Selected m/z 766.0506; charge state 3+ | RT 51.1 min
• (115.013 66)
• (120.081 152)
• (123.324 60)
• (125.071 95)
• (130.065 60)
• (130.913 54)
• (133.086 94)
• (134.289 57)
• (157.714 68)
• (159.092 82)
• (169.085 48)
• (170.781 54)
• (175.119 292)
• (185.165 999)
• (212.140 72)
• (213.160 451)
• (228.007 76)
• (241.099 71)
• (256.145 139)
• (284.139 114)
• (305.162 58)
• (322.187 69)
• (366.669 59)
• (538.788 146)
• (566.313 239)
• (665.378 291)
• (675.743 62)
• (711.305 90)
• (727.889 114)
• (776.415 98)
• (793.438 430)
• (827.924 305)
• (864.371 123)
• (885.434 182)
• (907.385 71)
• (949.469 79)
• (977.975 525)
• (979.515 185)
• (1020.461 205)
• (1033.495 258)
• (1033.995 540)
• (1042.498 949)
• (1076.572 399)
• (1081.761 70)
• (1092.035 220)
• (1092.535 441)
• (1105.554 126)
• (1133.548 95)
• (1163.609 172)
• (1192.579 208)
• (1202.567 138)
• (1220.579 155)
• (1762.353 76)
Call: IVEGQDAEVGLSPWQVMLFR with a sodium ion in place of a proton (+21.982 Da); the site is not settled
Probability: 0.90
Protein match: Prothrombin (F2, P00735)
Protein positions: 367-386
Organism: Bos taurus
Assigned peaks: 120.081 [imm(F)]; 159.092 [imm(W)]; 175.119 [y1]; 185.165 [a2]; 213.160 [b2]; 256.145 [internal-PW-CO]; 284.139 [internal-PW]; 305.162 [y2-NH3]; 322.187 [y2]; 538.788 [y8 2+]; 566.313 [y4]; 665.378 [y5]; 776.415 [y6-NH3]; 793.438 [y6]; 827.924 [y14 2+]; 864.371 [b8]; 885.434 [y15 2+]; 949.469 [y16 2+]; 977.975 [y17 2+]; 979.515 [y7]; 1020.461 [b10]; 1033.495 [y18-H2O 2+]; 1033.995 [y18-NH3 2+]; 1042.498 [y18 2+]; 1076.572 [y8]; 1092.035 [y19 2+]; 1092.535 [y19 2+ 13C]; 1105.554 [a11]; 1133.548 [b11]; 1163.609 [y9]; 1192.579 [a12]; 1202.567 [b12-H2O]; 1220.579 [b12]

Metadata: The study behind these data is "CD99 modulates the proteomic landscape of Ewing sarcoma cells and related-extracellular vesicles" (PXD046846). Sample from Homo sapiens. Experimental condition: strain: TC-71; material: extracellular vesicles from cell culture medium; health: Ewing sarcoma; medium: IMDM with 10% vesicle-depleted fetal bovine serum; time: 24 h conditioning; extract: RIPA lysate, tryptic digest. The proteins were cleaved with trypsin. The mass spectrometer was Q Exactive.